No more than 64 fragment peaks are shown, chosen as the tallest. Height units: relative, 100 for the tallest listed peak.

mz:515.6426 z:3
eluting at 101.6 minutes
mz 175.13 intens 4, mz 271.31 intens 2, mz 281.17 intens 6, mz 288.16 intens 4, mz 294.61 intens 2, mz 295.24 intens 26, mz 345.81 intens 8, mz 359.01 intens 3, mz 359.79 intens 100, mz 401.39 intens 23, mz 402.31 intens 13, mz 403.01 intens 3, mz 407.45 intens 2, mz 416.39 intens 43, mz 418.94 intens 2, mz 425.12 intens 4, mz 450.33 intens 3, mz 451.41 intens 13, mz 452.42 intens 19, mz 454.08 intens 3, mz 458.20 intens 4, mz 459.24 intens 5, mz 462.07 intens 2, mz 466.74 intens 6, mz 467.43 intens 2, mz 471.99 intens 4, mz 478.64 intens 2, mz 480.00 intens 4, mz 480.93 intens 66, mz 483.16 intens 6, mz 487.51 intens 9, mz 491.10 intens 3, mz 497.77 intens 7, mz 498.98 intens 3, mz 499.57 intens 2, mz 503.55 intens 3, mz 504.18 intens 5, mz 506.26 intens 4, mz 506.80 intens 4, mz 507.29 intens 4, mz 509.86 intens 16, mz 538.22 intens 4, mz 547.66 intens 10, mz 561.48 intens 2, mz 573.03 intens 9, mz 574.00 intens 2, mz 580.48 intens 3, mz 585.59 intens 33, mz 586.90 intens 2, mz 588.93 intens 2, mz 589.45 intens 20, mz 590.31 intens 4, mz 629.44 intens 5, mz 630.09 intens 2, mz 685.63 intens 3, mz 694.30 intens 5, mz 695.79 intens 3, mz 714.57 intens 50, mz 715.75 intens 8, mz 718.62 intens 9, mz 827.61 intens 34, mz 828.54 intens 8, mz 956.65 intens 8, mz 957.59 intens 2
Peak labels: y1 +R 175.13, y3 +IL 401.39, y5 +AI 585.59, y6 +E 714.57, y7 +L 827.61, y8 +E 956.65, y9++ +H 547.66, b1 +(+304.21)-F 452.42, b2 +H 589.45, b2++ 295.24, b3 +E 718.62, b3++ 359.79, b4++ +L 416.39, b5++ +E 480.93, b7++ +AI 573.03, b8++ +I 629.44, a2 561.48, parent-H2O+++ 509.86, b2 M+1 590.31, y6 M+1 715.75, y7 M+1 828.54, y8 M+1 957.59
ID: (+304.21)-FHELEAIILR
Certainty: very high, 99%
Runners-up: n/a
Molecular formula: C66[13C]7H118N16[15N]2O18
Monoisotopic mass: 1543.9047 Da
Precursor error: +0.8 ppm
From protein: CXXC-type zinc finger protein 1 (Cxxc1, Q9CWW7)
Residues: 455-464
Taxon: Mus musculus
Precursor neutral mass: 1543.906 Da
Residues the ladder does not order: A6-I7

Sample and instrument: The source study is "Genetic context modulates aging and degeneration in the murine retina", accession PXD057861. The sample comes from Mus musculus. Conditions of this sample: material: retina; mixed conditions: nine mouse strains at 4, 12 and 18 months, both sexes, plus pooled carrier channel. The proteins had been digested by trypsin. Acquired on Orbitrap Eclipse with CID. Fragment m/z values are accurate only to about 0.5.